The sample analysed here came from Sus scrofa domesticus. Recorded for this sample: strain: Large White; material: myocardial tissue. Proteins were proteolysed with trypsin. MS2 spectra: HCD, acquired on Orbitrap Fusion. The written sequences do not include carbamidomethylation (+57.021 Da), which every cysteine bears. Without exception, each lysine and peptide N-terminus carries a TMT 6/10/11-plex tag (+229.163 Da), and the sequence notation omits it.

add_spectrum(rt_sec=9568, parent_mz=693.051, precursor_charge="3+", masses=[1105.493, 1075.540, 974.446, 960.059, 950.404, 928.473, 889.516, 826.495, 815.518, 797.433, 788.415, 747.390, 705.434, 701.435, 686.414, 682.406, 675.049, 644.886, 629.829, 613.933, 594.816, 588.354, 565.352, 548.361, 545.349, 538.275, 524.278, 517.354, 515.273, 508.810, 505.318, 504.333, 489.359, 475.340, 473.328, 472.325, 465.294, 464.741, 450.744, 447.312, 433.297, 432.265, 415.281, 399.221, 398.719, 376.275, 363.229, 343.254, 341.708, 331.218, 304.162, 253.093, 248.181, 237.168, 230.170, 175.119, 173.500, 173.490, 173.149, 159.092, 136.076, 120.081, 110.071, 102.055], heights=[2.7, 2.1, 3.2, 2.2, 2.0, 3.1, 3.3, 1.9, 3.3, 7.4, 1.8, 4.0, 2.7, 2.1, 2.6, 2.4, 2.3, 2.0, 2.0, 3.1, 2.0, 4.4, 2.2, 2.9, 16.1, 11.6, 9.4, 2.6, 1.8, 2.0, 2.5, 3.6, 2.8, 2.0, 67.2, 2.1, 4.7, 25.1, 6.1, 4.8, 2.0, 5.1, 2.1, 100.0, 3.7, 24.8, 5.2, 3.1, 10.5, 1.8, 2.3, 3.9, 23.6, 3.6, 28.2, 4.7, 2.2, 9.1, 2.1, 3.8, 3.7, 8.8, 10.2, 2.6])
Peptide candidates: {"TTIHDMFLSTLDPK": "very high"}
Elemental formula: C88[13C]8H155N19[15N]2O27S
Calculated mass: 2076.1331 Da
Matched intensity: 69%
Cleavages seen: 12 of 13
Source protein: Acyl-CoA thioesterase 9 (ACOT9, A0A8W4FG64)
Protein positions: 278-291
Organism: Sus scrofa
Stretches of unproven order: S9-T10
Peaks accounted for: 376.275 -> y1 +K; 473.328 -> y2 +P; 237.168 -> y2++; 588.354 -> y3 +D; 701.435 -> y4 +L; 889.516 -> y6 +ST; 331.218 -> b1 +T; 432.265 -> b2 +T; 545.349 -> b3 +I; 682.406 -> b4 +H; 341.708 -> b4++; 797.433 -> b5 +D; 399.221 -> b5++; 928.473 -> b6 +M; 464.741 -> b6++; 1075.540 -> b7 +F; 538.275 -> b7++; 594.816 -> b8++ +L; 517.354 -> a3; 253.093 -> int HD; 110.071 -> immonium H; 120.081 -> immonium F; 230.170 -> cleaved tag